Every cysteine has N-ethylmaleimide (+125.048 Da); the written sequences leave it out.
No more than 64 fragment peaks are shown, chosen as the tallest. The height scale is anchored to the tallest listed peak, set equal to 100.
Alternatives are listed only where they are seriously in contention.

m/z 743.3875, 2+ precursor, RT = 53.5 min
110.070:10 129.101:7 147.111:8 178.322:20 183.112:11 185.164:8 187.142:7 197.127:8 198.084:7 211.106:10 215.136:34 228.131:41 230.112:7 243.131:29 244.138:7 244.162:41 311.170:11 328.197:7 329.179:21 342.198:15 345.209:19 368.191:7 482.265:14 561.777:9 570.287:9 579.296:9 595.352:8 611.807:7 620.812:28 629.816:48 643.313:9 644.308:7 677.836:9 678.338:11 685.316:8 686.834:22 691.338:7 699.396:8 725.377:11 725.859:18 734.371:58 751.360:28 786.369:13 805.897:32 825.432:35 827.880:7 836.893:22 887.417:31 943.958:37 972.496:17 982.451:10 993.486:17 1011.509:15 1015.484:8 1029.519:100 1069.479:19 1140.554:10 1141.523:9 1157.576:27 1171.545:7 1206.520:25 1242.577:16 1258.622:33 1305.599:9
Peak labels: 147.111 is y1 +K; 244.162 is y2 +P; 345.209 is y3 +T; 482.265 is y4 +H; 595.352 is y5 +I; 825.432 is y7 +TE; 972.496 is y8 +F; 1029.519 is y9 +G; 1157.576 is y10 +Q; 579.296 is y10++; 1258.622 is y11 +T; 629.816 is y11++; 686.834 is y12++ +N; 228.131 is b2 +LN; 329.179 is b3 +T; 1242.577 is b11; 129.101 is y1-H2O; 1011.509 is y9-H2O; 1140.554 is y10-NH3; 570.287 is y10-H2O++; 620.812 is y11-H2O++; 677.836 is y12-H2O++; 211.106 is b2-NH3; 311.170 is b3-H2O; 643.313 is b6-H2O; 734.371 is precursor-H2O++; 215.136 is int(EI-CO); 230.112 is int(TQ); 243.131 is int(EI); 110.070 is immonium H; 678.338 is y12-H2O++ iso1
Best hit: LNTQGFTEIHTPK
Confidence in the match: 0.99
PTMs: none | Chemical formula: C66H104N18O21 | Calculated monoisotopic mass: 1484.7623 Da | Intensity explained: 62% | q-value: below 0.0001 | Observed mass: 1484.760 Da | Cleavage: one end was not made by the enzyme

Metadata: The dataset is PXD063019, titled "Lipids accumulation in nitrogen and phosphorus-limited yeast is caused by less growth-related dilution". Species listed for the study: Yarrowia lipolytica and Rhodotorula toruloides. Digestion of the proteins employed trypsin. Fragmented using HCD.